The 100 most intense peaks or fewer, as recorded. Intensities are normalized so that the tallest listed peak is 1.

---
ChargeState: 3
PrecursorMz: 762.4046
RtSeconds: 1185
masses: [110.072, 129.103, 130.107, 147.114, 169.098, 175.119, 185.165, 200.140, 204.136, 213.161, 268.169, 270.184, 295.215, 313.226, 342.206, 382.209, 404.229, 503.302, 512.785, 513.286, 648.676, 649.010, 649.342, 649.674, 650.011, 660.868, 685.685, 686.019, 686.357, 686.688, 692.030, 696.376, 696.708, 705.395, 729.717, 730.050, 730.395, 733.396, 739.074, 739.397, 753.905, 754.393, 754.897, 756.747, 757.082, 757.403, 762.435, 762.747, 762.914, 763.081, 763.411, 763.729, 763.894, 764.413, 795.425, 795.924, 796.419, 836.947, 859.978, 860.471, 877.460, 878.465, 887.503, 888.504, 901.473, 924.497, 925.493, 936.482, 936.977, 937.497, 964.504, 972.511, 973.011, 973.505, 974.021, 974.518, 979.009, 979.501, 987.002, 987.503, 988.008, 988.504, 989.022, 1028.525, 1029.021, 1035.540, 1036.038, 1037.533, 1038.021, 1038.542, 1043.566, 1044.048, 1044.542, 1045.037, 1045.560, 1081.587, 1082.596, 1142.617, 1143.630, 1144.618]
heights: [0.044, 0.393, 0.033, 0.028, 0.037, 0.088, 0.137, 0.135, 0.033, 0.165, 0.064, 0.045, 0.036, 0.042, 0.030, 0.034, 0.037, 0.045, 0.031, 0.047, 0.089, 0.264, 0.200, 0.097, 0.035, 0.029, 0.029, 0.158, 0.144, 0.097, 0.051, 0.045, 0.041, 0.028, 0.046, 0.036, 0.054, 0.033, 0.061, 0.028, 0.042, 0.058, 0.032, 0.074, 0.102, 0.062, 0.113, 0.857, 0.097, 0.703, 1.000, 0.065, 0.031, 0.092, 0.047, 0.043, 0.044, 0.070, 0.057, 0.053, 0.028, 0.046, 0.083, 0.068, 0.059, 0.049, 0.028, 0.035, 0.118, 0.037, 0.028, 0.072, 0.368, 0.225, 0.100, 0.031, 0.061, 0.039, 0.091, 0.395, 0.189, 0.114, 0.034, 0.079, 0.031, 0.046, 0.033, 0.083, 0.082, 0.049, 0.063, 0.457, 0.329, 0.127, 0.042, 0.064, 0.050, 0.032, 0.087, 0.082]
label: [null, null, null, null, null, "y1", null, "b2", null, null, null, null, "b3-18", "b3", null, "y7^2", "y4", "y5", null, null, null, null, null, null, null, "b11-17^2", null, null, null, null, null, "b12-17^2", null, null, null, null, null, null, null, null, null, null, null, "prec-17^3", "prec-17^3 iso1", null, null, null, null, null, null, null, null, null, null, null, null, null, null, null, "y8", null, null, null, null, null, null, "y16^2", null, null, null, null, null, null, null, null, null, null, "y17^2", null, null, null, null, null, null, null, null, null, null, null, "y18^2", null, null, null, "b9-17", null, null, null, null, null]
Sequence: AKLTAEYREKFANPYVASAR 90%
Mods: none
Theoretical neutral mass: 2284.1964 Da
Precursor mass error: -1.9 ppm
Matched intensity: 9%
Bonds covered: 8 of 19
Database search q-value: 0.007
Source protein: Propionyl-CoA carboxylase beta chain (SAMN02745219_00417, A0A1M6BJH0)

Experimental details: Source species: Desulfofundulus sp. TPOSR. Experimental condition: strain: TPOSR (DSM 110707); genome: GCF_011393055.1; material: cells; treatment: lactate (20 mM) as electron donor; time: mid-exponential phase. Peptides were produced with trypsin as the protease. Mass spectrometer Orbitrap Exploris 480, fragmentation HCD.